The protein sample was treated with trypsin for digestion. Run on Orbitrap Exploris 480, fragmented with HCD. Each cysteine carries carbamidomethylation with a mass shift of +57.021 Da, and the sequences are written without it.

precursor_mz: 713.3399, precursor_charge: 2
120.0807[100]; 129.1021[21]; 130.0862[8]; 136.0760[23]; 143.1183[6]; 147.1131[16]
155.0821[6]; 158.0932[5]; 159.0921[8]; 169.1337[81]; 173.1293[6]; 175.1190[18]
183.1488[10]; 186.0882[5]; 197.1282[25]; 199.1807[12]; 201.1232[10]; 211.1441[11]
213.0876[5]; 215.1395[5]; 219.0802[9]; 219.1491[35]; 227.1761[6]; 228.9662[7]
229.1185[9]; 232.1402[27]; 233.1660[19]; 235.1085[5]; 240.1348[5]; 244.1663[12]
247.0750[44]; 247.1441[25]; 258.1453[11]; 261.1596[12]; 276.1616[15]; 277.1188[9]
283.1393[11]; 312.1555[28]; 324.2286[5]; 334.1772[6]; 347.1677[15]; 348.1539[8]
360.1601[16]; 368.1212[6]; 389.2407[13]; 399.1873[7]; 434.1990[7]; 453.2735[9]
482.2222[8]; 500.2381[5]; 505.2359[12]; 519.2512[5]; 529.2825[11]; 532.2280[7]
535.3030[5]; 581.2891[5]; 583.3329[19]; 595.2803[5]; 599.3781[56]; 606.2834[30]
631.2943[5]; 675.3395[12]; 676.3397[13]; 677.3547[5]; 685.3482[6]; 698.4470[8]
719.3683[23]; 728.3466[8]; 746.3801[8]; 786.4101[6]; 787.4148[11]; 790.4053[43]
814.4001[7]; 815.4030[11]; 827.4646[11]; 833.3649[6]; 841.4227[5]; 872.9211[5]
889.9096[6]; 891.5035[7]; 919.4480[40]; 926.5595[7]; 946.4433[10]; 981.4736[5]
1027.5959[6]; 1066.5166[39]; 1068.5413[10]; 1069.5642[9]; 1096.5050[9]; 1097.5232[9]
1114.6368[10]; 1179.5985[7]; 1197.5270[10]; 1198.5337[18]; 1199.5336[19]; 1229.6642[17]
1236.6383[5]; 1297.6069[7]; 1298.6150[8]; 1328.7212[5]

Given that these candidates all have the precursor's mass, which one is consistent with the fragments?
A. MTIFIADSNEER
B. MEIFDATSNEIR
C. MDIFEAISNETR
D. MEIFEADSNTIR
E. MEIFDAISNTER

Option: C; peptide: MDIFEAISNETR.

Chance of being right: 99%
Labelled peaks: 120.08 [Imm-F]; 158.09 [y1-NH3+]; 175.12 [y1+]; 219.08 [a2+]; 247.08 [b2+]; 348.15 [int FEA]; 360.16 [b3+]; 519.25 [y4+]; 606.28 [y5+]; 719.37 [y6+]; 790.41 [y7+]; 919.45 [y8+]; 1066.52 [y9+]; 1179.60 [y10+]